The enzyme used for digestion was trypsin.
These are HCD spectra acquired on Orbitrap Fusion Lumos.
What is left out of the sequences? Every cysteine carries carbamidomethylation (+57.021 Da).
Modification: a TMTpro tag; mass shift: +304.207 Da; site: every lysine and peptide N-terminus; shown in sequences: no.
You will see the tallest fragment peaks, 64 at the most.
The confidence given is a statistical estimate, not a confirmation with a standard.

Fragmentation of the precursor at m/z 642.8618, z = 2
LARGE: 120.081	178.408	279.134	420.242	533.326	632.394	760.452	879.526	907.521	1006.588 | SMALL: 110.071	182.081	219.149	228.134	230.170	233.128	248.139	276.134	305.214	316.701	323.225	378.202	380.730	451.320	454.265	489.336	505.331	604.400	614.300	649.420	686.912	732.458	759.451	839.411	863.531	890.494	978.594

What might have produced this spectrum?
1) DIVQFVPY (secure, 99%)

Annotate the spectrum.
{"y(2)": 279.134, "b(4)": 760.452, "b(5)": 907.521, "b(3)": 632.394, "b(2)": 533.326, "imm. F": 120.081, "b(1)": 420.242, "a(5)": 879.526, "b(6)": 1006.588, "a(4)": 732.458, "a(2)": 505.331, "a(6)": 978.594, "a(3)": 604.400, "internal VQ": 228.134, "y(1)": 182.081, "cleaved tag": 305.214, "b(5)-NH3": 890.494, "internal QF": 276.134, "y(3)": 378.202, "internal QF-CO": 248.139}